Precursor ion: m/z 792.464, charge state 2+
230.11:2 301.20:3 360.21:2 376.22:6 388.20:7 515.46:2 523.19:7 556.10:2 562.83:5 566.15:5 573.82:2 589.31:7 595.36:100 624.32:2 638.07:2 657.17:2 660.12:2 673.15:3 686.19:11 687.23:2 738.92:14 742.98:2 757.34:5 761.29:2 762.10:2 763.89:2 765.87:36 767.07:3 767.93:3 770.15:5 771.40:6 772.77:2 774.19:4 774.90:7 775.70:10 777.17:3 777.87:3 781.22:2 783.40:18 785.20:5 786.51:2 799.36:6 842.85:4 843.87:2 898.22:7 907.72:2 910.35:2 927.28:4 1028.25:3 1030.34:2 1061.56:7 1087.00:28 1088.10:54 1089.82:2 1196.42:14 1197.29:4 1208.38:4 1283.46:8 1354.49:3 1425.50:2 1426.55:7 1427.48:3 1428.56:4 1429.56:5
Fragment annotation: 376.22 is y1 +K(tmt) | 523.19 is y2 +F | 686.19 is y3 +Y | 799.36 is y4 +I | 927.28 is y5 +Q | 1196.42 is y8 +PAT | 1283.46 is y9 +S | 301.20 is b1 +(tmt)-A | 388.20 is b2 +S | 556.10 is b4 +PA | 657.17 is b5 +T | 785.20 is b6 +Q | 898.22 is b7 +I | 1061.56 is b8 +Y | 1208.38 is b9 +F | 781.22 is y4-H2O | 910.35 is y5-NH3 | 360.21 is a2 | 757.34 is a6 | 783.40 is parent-H2O(2+) | 687.23 is y3 iso1 | 1197.29 is y8 iso1
First choice: (tmt)-ASPATQIYFK(tmt)
Conf.: 0.99
Modifications: a TMT 6/10/11-plex tag on the N-terminus and a TMT 6/10/11-plex tag on K10; Formula: C69[13C]8H120N14[15N]2O19; Calculated monoisotopic mass: 1582.9125 Da; Backbone bonds with an ion: 8 of 9; Protein match: Netrin receptor UNC5C (Unc5c, O08747); Species: Mus musculus

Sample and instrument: The sample was sourced from Mus musculus. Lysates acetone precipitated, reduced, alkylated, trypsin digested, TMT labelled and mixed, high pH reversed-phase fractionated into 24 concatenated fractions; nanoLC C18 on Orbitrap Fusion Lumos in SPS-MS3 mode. Proteolytic enzyme: trypsin. Fragmentation was carried out by CID. Expect fragment mass errors of up to 0.5 m/z.